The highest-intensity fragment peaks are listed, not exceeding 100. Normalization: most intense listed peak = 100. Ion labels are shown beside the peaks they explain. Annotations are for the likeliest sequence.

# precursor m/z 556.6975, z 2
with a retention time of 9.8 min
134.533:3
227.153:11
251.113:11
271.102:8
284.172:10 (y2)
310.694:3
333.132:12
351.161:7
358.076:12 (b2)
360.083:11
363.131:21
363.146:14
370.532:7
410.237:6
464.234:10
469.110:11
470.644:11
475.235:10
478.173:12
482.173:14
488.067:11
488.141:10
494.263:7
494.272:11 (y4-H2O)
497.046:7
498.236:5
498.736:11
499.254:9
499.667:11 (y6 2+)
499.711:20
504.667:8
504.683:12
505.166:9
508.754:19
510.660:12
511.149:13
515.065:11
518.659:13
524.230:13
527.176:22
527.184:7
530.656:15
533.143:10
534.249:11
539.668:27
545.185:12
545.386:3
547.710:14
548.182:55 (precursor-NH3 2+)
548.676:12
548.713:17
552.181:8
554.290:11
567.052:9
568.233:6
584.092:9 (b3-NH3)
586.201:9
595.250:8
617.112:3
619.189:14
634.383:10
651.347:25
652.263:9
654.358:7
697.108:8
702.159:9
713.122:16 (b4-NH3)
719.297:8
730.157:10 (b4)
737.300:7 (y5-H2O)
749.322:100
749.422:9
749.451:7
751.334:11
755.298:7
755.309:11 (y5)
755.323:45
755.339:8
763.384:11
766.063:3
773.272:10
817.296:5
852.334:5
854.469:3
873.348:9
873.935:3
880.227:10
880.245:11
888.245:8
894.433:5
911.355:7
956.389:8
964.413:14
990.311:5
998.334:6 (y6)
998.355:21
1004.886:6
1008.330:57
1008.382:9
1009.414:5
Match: NY(+79.97)Y(+79.97)EVHK, probability 0.90
Elemental formula: C44H63N11O19P2 | Theoretical neutral mass: 1111.3777 Da | Bonds covered: 4 of 6 | Source protein: Protein regulator of cytokinesis 1 (PRC1, O43663) | Residues: 343-349 | Species: Homo sapiens | Precursor neutral mass: 1111.380 Da | Order not shown by the fragments: Y3-E4, H6-K7

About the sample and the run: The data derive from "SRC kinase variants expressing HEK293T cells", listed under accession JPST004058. The biological material was derived from Homo sapiens. Recorded for this sample: strain: HEK293T; material: cell lysate; extract: TiO2 phosphopeptide enrichment. Protein cleavage by trypsin.